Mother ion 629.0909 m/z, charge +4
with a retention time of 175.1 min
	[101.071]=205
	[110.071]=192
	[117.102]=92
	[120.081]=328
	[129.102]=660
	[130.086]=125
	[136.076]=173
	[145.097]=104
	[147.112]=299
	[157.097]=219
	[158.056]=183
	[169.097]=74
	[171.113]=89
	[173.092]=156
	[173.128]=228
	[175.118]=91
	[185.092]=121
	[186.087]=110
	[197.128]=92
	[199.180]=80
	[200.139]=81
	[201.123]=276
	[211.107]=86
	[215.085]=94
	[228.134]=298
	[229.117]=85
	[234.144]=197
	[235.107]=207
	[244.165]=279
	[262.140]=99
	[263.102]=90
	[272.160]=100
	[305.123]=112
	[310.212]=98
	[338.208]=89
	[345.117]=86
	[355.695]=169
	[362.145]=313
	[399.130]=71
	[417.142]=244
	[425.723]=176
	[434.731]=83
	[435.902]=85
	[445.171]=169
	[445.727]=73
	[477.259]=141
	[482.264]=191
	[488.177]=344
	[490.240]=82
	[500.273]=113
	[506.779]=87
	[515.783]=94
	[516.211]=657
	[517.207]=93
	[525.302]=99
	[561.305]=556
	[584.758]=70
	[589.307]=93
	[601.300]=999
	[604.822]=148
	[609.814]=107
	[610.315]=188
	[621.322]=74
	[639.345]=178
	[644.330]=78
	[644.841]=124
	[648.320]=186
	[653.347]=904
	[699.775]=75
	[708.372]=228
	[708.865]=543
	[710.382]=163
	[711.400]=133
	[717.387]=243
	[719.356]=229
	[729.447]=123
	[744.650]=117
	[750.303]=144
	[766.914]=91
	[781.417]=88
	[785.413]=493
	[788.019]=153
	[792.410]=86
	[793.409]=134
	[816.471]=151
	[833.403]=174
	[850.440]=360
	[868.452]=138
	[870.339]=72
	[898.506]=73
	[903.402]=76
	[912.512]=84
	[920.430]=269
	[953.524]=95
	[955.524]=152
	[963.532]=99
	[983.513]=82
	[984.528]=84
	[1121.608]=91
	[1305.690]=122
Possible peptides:
#1 TPVVQNAASIVQPSPAHVGQQGLSK	95%
Chemical formula: C109H181N33O35
Precursor mass error: -2.1 ppm
Cleavages seen: 13 of 24
Order not fixed by the main ion series: T1-Q5, V11-Q12, P15-A16, H17-V18, G19-L23
Peak identities:
* 653.347 = y(13)++
* 129.102 = y(1)-H2O
* 561.305 = y(11)++
* 708.865 = y(14)-NH3++
* 850.440 = b(9)-H2O
* 147.112 = y(1)
* 717.387 = y(7)
* 708.372 = y(14)-H2O++
* 101.071 = immonium Q
* 234.144 = y(2)
* 110.071 = immonium H
* 639.345 = b(6)
* 710.382 = b(7)
* 604.822 = y(12)++
* 477.259 = y(9)++
* 868.452 = b(9)
* 130.086 = y(1)-NH3
* 272.160 = internal ASI
* 525.302 = b(5)
* 963.532 = b(10)-H2O
* 589.307 = internal PSPAHV
* 1121.608 = y(11)
* 766.914 = y(15)++
* 171.113 = a(2)
* 781.417 = b(8)
* 435.902 = y(13)+++
* 490.240 = internal PSPAH

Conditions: Sample species: Homo sapiens. The sample: material: cell line; strain: PEO4. Digestion: trypsin. Frag. method: HCD.